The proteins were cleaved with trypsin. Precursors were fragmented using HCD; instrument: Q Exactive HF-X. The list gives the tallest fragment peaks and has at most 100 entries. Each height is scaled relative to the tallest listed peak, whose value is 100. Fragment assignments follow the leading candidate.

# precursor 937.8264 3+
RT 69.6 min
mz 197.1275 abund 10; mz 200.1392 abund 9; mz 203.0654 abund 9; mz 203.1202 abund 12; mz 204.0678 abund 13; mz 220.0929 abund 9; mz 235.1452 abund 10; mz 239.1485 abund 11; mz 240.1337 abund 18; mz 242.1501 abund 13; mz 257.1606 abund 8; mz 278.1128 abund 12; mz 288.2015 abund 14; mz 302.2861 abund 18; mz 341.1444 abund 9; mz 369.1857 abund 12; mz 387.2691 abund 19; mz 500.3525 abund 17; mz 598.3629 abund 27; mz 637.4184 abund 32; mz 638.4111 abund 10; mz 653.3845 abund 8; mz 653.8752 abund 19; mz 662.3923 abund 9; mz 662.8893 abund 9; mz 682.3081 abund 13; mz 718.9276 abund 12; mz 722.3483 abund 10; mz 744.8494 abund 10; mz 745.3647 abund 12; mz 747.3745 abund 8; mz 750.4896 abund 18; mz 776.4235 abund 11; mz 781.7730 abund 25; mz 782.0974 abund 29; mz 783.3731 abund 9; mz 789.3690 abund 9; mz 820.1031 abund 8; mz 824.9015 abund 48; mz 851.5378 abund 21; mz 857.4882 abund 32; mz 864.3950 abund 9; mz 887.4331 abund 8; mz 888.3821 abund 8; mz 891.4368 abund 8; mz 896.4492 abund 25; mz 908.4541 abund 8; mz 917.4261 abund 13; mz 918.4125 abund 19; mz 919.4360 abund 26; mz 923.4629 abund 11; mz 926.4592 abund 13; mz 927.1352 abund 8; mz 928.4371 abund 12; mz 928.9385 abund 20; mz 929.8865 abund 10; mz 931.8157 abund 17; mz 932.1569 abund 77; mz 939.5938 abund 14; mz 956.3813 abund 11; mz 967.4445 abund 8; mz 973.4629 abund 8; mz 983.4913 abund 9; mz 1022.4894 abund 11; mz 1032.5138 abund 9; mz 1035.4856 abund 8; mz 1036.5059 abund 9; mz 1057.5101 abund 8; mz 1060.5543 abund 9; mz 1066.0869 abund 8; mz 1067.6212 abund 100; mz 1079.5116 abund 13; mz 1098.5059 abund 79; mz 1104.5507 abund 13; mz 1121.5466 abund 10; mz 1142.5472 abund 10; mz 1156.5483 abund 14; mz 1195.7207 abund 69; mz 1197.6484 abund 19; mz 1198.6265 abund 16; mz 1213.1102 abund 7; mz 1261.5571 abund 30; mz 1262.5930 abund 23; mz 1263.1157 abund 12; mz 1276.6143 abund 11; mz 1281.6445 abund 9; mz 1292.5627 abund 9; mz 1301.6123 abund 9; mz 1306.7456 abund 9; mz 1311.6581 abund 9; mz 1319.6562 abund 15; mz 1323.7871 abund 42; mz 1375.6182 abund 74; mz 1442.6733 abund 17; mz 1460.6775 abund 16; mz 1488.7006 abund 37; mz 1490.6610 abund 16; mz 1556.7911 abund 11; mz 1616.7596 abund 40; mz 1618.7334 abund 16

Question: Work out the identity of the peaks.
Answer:
288.20 → y2
387.27 → y3
500.35 → y4
637.42 → y5
750.49 → y6
851.54 → y7
1067.62 → y9
1195.72 → y10
598.36 → y10++
1323.79 → y11
662.39 → y11++
718.93 → y12++
857.49 → y14++
820.10 → y21+++
682.31 → b6
783.37 → b7
896.45 → b8
983.49 → b9
1098.51 → b10
1261.56 → b11
1375.62 → b12
1488.70 → b13
744.85 → b13++
1616.76 → b14
1156.55 → b20++
1213.11 → b21++
1306.75 → y11-NH3
653.38 → y11-H2O++
653.88 → y11-NH3++
928.44 → b16-H2O++
928.94 → b16-NH3++
1022.49 → b18-H2O++
1079.51 → b19-NH3++
197.13 → a2
931.82 → prec-H2O+++
932.16 → prec-NH3+++
203.07 → internal SD
242.15 → internal IQ
257.16 → internal QK
278.11 → internal YN
662.89 → y11++ isotope

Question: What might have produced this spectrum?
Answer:
1. (pyro)-QLEDGRTLSDYNIQKESTLHLVLR	99%